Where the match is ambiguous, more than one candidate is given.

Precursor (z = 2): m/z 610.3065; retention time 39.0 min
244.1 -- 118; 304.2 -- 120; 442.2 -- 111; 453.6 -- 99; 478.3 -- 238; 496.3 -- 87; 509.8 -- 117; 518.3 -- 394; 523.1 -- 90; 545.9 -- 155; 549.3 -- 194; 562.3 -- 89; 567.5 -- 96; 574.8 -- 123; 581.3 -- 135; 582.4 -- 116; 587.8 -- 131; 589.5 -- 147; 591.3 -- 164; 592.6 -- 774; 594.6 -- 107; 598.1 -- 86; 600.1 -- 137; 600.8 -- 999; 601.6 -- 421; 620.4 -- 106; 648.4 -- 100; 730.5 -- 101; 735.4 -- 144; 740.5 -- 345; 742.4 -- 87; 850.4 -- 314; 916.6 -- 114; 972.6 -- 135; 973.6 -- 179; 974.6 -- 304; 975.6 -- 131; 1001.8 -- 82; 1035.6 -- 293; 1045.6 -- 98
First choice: ALGQDDAAGFVR (90%)
Molecular formula: C52H82N16O18
Calculated monoisotopic mass: 1218.5993 Da
Precursor mass error: -0.7 ppm
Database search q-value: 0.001
Precursor neutral mass: 1218.598 Da
Order taken from the database: G3-Q4, G9-V11
Peak labels: 478.3 (y(4)), 518.3 (y(10)^2), 549.3 (y(5)), 574.8 (y(11)^2), 600.1 (b(6)), 620.4 (y(6)), 735.4 (y(7)), 742.4 (b(8)), 850.4 (y(8)), 1035.6 (y(10)), 1045.6 (b(11))

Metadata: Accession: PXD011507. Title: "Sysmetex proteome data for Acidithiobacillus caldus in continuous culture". Material from Acidithiobacillus caldus was analysed. Reference proteome of the acidophilic sulfur-oxidising bacterium Acidithiobacillus caldus grown axenically in continuous culture, part of a biomining project studying planktonic and biofilm cells of single and mixed acidophile cultures on chalcopyrite. Sample details: strain: DSM 8584; genome: GCF_000175575.2; setting: axenic continuous culture, 38 °C; medium: Mackintosh basal salt medium with 5 mM potassium tetrathionate, pH 2.0. Proteins were cut into peptides with trypsin. Acquired on LTQ Orbitrap Elite with CID. Low-resolution MS/MS; allow 0.5 m/z on fragment masses.